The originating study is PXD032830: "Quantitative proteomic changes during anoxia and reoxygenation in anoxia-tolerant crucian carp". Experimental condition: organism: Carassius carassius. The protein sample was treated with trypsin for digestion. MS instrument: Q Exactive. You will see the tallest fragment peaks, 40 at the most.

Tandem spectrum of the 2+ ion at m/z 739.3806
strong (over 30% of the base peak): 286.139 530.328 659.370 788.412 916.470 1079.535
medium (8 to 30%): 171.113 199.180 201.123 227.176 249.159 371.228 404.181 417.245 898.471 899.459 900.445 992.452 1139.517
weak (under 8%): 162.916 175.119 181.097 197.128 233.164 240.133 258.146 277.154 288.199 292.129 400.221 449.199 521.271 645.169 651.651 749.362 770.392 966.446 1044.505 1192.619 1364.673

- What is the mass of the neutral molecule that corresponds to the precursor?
  1476.747 Da, obtained as 2 × (m/z − 1.00728).

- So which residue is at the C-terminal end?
  Leucine or isoleucine, symbol L/I.

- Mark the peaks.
  171.113 b2+ | 249.159 internal-IY-CO | 258.146 a3+ | 277.154 internal-IY | 286.139 b3+ | 292.129 internal-YQ | 400.221 y3-NH3+ | 417.245 y3+ | 449.199 internal-GDIY | 530.328 y4+ | 659.370 y5+ | 788.412 y6+ | 916.470 y7+ | 1079.535 y8+ | 1192.619 y9+ | 1364.673 y11+

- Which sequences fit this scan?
  LGDIYQEELREL, 99%

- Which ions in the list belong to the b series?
  b2 and b3.